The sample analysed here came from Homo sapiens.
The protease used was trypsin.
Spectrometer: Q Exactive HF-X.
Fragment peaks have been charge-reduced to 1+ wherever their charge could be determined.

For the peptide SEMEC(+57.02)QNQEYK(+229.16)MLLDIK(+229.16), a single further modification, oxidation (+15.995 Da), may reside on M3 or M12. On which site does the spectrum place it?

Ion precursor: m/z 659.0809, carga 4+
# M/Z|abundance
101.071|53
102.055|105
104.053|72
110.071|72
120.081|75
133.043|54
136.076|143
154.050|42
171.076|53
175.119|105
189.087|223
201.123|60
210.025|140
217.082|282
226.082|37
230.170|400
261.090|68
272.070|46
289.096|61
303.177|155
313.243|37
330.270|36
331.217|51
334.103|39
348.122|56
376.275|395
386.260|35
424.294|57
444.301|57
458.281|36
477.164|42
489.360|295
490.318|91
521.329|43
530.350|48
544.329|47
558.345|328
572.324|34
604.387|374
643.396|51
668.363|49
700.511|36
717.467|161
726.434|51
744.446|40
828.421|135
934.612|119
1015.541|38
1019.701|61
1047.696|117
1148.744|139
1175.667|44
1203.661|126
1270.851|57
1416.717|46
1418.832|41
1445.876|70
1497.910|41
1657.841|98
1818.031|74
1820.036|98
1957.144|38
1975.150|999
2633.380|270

Compatible with b3+ at 348.122, b4+ at 477.164 and y8+ at 1497.910: M12. Not compatible: M3. The peptide is SEMEC(+57.02)QNQEYK(+229.16)M(+15.99)LLDIK(+229.16), with the modification on M12.

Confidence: 99%
Fragment annotation:
101.071 imm. Q
102.055 imm. E
104.053 imm. M
133.043 imm. C(cam)
136.076 imm. Y
189.087 a2+
217.082 b2+
230.170 tag ion
348.122 b3+
376.275 y1+
477.164 b4+
489.360 y2+
604.387 y3+
668.363 int. YK(+229.16)M(+15.99)
717.467 y4+
1270.851 y7-CH4SO+
1497.910 y8+